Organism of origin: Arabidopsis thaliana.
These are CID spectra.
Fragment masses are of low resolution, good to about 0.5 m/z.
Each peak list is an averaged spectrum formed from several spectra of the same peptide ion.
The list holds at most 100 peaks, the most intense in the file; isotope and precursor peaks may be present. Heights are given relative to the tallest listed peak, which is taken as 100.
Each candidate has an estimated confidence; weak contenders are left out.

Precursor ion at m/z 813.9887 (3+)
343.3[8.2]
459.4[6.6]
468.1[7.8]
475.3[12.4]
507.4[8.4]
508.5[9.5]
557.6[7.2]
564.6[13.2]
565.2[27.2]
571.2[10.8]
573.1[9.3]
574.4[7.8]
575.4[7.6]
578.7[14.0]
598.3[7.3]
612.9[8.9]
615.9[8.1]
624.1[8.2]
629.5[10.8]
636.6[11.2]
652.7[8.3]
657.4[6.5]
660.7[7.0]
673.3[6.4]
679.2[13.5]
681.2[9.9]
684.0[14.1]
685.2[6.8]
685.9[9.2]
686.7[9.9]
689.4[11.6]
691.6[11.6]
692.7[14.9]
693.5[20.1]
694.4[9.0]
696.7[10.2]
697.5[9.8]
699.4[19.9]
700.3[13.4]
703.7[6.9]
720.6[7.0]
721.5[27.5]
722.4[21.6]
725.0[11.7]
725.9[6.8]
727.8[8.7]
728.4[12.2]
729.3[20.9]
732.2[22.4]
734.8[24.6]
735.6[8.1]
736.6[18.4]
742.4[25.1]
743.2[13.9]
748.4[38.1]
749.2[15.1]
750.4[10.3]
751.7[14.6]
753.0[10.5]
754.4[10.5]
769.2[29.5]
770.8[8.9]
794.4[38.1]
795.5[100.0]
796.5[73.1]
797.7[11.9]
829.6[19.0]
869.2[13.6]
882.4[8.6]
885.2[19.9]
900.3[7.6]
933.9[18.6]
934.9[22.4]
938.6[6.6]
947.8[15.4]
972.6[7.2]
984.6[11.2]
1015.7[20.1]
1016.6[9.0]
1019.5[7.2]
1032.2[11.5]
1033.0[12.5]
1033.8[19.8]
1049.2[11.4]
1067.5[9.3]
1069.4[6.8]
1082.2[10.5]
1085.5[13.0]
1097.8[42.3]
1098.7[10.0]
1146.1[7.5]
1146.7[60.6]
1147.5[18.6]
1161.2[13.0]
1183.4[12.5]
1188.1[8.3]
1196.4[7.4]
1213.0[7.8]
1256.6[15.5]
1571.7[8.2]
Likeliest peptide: (me2)-NVTPFIEWLQ(deam)NAES(ph)ES(ph)EEE (confidence 60%); or (me2)-NVTPFIEWLQN(deam)AES(ph)ES(ph)EEE (confidence 30%)
Positional isomers that this scan does not fully resolve.
From protein: Probable eukaryotic translation initiation factor 5-1 (At1g36730, Q9C8F1); Protein's organism: Arabidopsis thaliana
Assignments for the leading candidate:
573.1,y4
869.2,y6 +S(ph)E
1069.4,y8 +AE
1183.4,y9 +N
343.3,b3 +(me2)-NVT
829.6,b7
565.2,b9^2+ +WL
629.5,b10^2+ +Q(deam)
686.7,b11^2+ +N
1571.7,b13 +AE
1146.7,b18^2+
475.3,y4-H3PO4
900.3,y7-H3PO4
1097.8,b18-H3PO4^2+